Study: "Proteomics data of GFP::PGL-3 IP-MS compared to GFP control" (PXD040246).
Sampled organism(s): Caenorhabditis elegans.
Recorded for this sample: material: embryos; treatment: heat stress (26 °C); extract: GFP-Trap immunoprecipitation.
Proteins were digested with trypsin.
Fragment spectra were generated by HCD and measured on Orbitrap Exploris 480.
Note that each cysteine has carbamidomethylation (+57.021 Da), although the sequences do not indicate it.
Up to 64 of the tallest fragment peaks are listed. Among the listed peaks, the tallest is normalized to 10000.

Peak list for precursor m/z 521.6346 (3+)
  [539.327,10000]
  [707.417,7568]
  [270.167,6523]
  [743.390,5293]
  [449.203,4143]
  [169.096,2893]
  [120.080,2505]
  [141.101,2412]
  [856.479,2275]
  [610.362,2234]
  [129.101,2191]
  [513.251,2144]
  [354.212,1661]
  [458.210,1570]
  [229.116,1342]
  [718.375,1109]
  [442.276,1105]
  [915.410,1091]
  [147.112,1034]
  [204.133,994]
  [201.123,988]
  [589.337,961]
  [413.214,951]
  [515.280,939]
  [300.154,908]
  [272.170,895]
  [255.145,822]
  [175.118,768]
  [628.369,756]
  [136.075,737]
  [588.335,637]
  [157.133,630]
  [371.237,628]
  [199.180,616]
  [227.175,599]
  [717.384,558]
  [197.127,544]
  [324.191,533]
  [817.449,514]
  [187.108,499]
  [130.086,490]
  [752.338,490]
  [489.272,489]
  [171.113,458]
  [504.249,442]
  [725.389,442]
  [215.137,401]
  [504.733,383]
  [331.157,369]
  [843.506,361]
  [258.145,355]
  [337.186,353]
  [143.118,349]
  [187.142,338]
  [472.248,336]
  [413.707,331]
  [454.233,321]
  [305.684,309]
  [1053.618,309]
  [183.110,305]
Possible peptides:
1. SKDALLDIPAPAVPR (confidence 99%)
Modifications: none
Chemical formula: C70H119N19O21
Precursor mass error: -0.5 ppm
Matched intensity: 66%
Bond coverage: 11 of 14
Protein: Microtubule-associated protein futsch (maph-1.3, Q18494)
Protein's organism: Caenorhabditis elegans
Neutral mass: 1561.882 Da
Matched peaks:
175.118 y1
272.170 y2
371.237 y3
442.276 y4
539.327 y5
270.167 y5^2
610.362 y6
305.684 y6^2
707.417 y7
354.212 y7^2
331.157 b3
515.280 b5
258.145 b5^2
628.369 b6
743.390 b7
856.479 b8
255.145 y2-17
141.101 internal PA-28
143.118 internal AV-28
169.096 internal PA
171.113 internal AV
197.127 internal VP
199.180 internal LL-28
201.123 internal LD-28
227.175 internal LL
229.116 internal LD
300.154 internal DAL
337.186 internal PAPA